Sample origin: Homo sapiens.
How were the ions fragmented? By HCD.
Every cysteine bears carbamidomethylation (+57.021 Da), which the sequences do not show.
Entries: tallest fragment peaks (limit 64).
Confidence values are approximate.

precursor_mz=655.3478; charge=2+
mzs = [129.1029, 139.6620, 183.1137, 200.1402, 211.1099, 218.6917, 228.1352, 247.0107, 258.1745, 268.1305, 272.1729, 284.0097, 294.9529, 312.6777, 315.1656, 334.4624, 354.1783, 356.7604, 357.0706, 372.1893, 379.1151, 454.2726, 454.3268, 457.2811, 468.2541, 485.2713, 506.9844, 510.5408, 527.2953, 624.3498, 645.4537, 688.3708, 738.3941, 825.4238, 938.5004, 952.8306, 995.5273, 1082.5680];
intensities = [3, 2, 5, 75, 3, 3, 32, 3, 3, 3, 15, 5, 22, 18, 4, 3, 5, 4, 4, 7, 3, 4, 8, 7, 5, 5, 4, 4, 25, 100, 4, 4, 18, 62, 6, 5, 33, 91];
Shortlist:
1. NISGISNPPGTPR	very high, 99%
Intensity explained: 84%
Cleavages seen: 8 of 12
Source protein: Single-stranded DNA-binding protein 3 (SSBP3, Q9BWW4)
Species: Homo sapiens
Observed mass: 1308.681 Da
Ion assignments:
| m/z | ion |
|---|---|
| 272.1729 | y2 |
| 527.2953 | y5 |
| 624.3498 | y6 |
| 312.6777 | y6^2+ |
| 738.3941 | y7 |
| 825.4238 | y8 |
| 938.5004 | y9 |
| 995.5273 | y10 |
| 1082.5680 | y11 |
| 228.1352 | b2 |
| 315.1656 | b3 |
| 372.1893 | b4 |
| 485.2713 | b5 |
| 211.1099 | b2-NH3 |
| 354.1783 | b4-H2O |
| 468.2541 | b5-NH3 |
| 200.1402 | a2 |
| 457.2811 | a5 |